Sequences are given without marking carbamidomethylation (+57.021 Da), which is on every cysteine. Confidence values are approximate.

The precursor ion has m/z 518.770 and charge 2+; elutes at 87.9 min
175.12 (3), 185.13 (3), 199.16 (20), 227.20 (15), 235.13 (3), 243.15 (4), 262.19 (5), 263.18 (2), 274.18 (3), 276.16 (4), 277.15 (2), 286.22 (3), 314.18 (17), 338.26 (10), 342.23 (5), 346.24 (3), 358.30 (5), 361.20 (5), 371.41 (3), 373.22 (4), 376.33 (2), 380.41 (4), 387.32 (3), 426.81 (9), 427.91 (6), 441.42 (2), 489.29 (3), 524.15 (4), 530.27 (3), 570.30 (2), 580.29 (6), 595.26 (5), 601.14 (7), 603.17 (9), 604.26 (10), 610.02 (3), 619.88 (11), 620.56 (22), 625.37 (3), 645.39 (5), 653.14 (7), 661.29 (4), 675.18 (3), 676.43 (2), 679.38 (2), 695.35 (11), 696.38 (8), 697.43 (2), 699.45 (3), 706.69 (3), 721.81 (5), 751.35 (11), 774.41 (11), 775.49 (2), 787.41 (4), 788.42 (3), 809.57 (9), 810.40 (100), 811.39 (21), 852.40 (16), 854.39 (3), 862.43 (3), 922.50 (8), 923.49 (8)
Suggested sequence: LIDDLEYR
How sure: 99%
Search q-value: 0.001 | Precursor neutral mass: 1035.525 Da
Fragment matches: 175.12 is y1 +R, 338.26 is y2 +Y, 580.29 is y4 +LE, 695.35 is y5 +D, 810.40 is y6 +D, 227.20 is b2 +LI, 342.23 is b3 +D, 570.30 is b5 +DL, 699.45 is b6 +E, 862.43 is b7 +Y, 199.16 is a2, 314.18 is a3, 811.39 is y6 M+1

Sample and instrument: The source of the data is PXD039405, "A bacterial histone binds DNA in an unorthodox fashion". Conditions of this sample: organism: Bdellovibrio bacteriovorus; material: cells; extract: sucrose gradient top fraction (soluble cytosolic proteins); method: LTQ Orbitrap Velos, CID, 120 min stepped gradient. Digestion enzyme: trypsin. Precursor fragmentation: CID. The fragment scans are low resolution (about ±0.5 m/z).